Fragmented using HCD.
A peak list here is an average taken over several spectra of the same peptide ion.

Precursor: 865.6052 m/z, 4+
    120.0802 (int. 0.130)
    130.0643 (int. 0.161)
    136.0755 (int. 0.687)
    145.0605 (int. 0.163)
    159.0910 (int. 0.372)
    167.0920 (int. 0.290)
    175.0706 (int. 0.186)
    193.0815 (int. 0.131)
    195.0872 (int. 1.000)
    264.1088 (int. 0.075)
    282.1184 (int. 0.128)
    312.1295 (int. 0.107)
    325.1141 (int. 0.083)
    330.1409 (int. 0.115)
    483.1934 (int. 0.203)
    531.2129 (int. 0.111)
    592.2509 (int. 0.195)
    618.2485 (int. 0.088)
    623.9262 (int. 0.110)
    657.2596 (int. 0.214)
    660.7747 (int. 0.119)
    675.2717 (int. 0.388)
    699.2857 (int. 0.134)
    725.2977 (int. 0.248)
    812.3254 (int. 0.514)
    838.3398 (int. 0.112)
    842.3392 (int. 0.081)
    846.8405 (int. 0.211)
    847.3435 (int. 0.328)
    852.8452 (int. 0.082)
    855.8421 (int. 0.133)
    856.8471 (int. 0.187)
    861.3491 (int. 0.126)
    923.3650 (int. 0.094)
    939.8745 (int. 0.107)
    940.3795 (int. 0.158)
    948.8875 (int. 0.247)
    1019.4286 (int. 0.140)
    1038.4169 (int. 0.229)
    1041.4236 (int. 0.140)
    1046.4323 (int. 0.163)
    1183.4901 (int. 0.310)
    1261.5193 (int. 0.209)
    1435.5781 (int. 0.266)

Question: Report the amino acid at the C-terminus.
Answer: That is serine (S).

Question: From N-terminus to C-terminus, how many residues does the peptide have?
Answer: Its length is 35 residues.

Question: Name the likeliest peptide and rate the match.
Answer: HGSGSGQSSGFGHHESSSWQSSGYTQHGSGSGHSS
Certainty: 99%

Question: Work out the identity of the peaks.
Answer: 120.0802 is immonium F; 136.0755 is immonium Y; 145.0605 is int. GS; 159.0910 is immonium W; 167.0920 is a2; 175.0706 is y2-H2O; 193.0815 is y2; 195.0872 is b2; 264.1088 is b3-H2O; 282.1184 is b3; 312.1295 is y3-H2O; 330.1409 is y3; 483.1934 is b6; 531.2129 is y6; 592.2509 is b13^2+; 618.2485 is y7; 657.2596 is y8-H2O; 660.7747 is b14^2+; 675.2717 is y8; 725.2977 is b15^2+; 812.3254 is y9; 842.3392 is b10; 846.8405 is b18-H2O^2+; 847.3435 is b18-NH3^2+; 855.8421 is b18^2+; 861.3491 is prec-NH3^4+; 923.3650 is y10-NH3; 939.8745 is b19-H2O^2+; 940.3795 is y10; 948.8875 is b19^2+; 1041.4236 is y11; 1046.4323 is b12; 1183.4901 is b13; 1261.5193 is y13; 1435.5781 is y15

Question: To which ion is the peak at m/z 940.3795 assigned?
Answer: The signal at m/z 940.3795 corresponds to y10, namely the last 10 residues (QHGSGSGHSS), charge 1+.

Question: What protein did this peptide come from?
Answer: Hornerin (HRNR, Q86YZ3), residues 1861 to 1895.

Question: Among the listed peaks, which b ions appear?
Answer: b2, b3, b6, b10, b12, b13, b14, b15, b18 and b19.